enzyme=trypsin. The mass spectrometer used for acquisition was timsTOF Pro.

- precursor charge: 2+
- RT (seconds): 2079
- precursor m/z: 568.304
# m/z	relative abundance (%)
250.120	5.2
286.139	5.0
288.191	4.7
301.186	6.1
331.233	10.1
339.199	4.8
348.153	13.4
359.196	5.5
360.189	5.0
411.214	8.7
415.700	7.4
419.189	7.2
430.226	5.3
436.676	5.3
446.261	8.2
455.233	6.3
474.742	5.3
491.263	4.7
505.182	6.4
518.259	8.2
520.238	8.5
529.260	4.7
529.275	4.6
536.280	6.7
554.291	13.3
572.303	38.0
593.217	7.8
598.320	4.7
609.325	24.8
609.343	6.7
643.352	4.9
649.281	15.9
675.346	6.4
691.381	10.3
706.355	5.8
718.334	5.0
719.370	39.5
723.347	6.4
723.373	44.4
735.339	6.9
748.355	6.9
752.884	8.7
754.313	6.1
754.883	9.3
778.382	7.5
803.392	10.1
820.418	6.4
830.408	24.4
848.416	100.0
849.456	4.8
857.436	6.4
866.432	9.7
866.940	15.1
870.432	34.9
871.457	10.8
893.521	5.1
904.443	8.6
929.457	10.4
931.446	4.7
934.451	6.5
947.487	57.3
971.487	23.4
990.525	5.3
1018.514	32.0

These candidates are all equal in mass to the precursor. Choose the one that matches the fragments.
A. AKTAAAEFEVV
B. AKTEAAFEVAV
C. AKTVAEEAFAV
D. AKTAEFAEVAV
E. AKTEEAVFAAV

Best fit: B
Matched b and y ions: 3 for A, 9 for B, 4 for C, 7 for D and 4 for E.

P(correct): 99%
Identified fragments: 288.191 -> y3 | 301.186 -> b3 | 348.153 -> internal-AFE | 360.189 -> b7(2+) | 415.700 -> b8-18(2+) | 419.189 -> internal-EAAF | 430.226 -> b4 | 554.291 -> b6-18 | 572.303 -> b6 | 691.381 -> a7 | 719.370 -> b7 | 820.418 -> a8 | 830.408 -> b8-18 | 848.416 -> b8 | 929.457 -> b9-18 | 947.487 -> b9 | 990.525 -> a10 | 1018.514 -> b10
Likely also present: YTFNYDALK, charge 2, m/z 567.78; its peaks: 331.233 -> y3 | 446.261 -> y4 | 609.325 -> y5 | 870.432 -> y7 | 971.487 -> y8